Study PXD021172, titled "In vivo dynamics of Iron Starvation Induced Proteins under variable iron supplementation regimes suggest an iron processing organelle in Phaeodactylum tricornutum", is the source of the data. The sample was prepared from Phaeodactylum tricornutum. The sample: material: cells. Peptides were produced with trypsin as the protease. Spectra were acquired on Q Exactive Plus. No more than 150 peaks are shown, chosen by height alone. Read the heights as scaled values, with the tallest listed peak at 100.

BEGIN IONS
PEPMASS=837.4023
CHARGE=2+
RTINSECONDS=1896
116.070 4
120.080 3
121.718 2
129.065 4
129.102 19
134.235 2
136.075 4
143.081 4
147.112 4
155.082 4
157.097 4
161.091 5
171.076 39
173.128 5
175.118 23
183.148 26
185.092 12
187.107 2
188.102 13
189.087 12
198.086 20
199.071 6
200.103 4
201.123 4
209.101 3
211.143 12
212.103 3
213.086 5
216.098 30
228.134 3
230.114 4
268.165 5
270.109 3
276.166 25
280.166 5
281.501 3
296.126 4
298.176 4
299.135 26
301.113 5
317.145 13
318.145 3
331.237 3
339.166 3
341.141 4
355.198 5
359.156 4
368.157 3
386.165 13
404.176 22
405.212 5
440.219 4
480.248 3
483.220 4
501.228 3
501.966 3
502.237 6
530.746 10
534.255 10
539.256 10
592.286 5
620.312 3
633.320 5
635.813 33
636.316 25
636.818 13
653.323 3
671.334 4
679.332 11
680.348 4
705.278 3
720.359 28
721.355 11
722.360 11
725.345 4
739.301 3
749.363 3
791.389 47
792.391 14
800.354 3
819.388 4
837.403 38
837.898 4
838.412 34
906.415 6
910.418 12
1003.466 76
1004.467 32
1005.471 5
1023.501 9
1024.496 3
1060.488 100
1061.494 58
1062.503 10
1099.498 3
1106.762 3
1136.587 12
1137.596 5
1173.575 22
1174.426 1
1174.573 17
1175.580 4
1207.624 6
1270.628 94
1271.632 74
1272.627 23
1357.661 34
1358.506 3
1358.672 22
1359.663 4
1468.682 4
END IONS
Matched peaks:
155.082,internal GP
157.097,internal SP-28
161.091,a2
171.076,b2-18
175.118,y1
183.148,internal PL-28
185.092,internal SP
187.107,internal SV
188.102,internal QS-28
189.087,b2
198.086,internal QS-18
211.143,internal PL
212.103,internal TQ-18
213.086,internal PD
216.098,internal QS
230.114,internal TQ
268.165,internal PLG
270.109,internal GPD
276.166,y2
280.166,internal SPL-18
298.176,internal SPL
299.135,b3-18
317.145,b3
318.145,b3 M+1
355.198,internal SPLG
386.165,b4-18
404.176,b4
405.212,y3
480.248,internal PLGPD
483.220,b5-18
501.228,b5
502.237,y9(2+)
530.746,y10(2+)
534.255,y4
633.320,y5
635.813,y12(2+)
636.316,y12(2+) M+1
636.818,y12(2+) M+2
653.323,b7-18
671.334,b7
679.332,y13(2+)
720.359,y6
791.389,y7
792.391,y7 M+1
837.403,precursor(2+)
837.898,precursor(2+) M+1
906.415,y8
1003.466,y9
1004.467,y9 M+1
1005.471,y9 M+2
1060.488,y10
1061.494,y10 M+1
1062.503,y10 M+2
1173.575,y11
1174.573,y11 M+1
1175.580,y11 M+2
1270.628,y12
1271.632,y12 M+1
1272.627,y12 M+2
1357.661,y13
1358.672,y13 M+1
1468.682,y14-17
Suggested sequence: STQSPLGPDASVEETR 0.99
Chemical formula: C68H112N20O29
Precursor error: -0.2 ppm
Intensity explained: 82%
Backbone bonds with an ion: 14 of 15
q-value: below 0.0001
Species: Phaeodactylum tricornutum
Order not shown by the fragments: S1-T2